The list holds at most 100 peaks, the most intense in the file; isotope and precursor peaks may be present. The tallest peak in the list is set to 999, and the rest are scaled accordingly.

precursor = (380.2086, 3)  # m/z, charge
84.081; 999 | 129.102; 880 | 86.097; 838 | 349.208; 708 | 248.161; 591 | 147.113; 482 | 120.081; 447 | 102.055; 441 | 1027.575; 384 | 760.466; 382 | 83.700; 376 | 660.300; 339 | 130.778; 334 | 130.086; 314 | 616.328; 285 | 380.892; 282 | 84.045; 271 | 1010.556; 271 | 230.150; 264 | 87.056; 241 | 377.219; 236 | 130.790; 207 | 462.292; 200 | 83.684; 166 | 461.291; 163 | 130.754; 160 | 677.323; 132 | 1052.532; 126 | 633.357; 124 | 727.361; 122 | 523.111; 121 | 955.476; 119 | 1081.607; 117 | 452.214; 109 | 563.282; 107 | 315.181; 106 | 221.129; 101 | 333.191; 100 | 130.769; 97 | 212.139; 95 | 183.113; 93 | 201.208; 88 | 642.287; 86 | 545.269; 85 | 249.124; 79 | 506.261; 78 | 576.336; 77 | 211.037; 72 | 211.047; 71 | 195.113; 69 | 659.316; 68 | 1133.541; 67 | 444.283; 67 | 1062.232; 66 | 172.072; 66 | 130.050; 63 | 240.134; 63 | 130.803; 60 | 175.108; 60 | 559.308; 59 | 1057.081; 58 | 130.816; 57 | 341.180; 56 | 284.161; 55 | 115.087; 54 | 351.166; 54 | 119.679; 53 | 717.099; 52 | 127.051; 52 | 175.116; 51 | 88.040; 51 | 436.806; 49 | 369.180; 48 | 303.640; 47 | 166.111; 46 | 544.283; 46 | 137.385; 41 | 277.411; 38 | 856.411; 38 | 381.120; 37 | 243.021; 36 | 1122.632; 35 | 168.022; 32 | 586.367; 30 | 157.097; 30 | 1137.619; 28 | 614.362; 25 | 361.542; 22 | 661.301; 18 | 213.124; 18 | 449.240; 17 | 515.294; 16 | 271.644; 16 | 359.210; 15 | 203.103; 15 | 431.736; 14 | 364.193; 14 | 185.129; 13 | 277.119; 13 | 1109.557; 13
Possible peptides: {"KTFEGNLTTK": "99%"}
Modified residues: none; Chemical formula: C50H83N13O17; Theoretical neutral mass: 1137.6030 Da; Bond coverage: 8 of 9; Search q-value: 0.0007; Protein: Pre-mRNA-processing-splicing factor 8 (PRPF8, Q6P2Q9); Order not fixed by the main ion series: K1-T2
Matched peaks: 84.081 immonium K-NH3 | 129.102 y1-H2O | 86.097 immonium L/I | 349.208 y3 | 248.161 y2 | 147.113 y1 | 120.081 immonium F | 102.055 immonium E | 660.300 b6-NH3 | 130.086 y1-NH3 | 616.328 y6-NH3 | 84.045 immonium E-H2O | 230.150 b2 | 87.056 immonium N | 377.219 b3 | 462.292 y4 | 677.323 b6 | 633.357 y6 | 563.282 b5 | 212.139 b2-H2O | 545.269 b5-H2O | 506.261 b4 | 576.336 y5 | 659.316 b6-H2O | 444.283 y4-H2O | 175.108 y3 2+ | 559.308 y5-NH3 | 661.301 b6-NH3 iso1 | 213.124 b2-NH3 | 359.210 b3-H2O

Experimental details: Species of origin: Homo sapiens. These peptides were analyzed without prior protease digestion. Acquisition was done on orbitrap.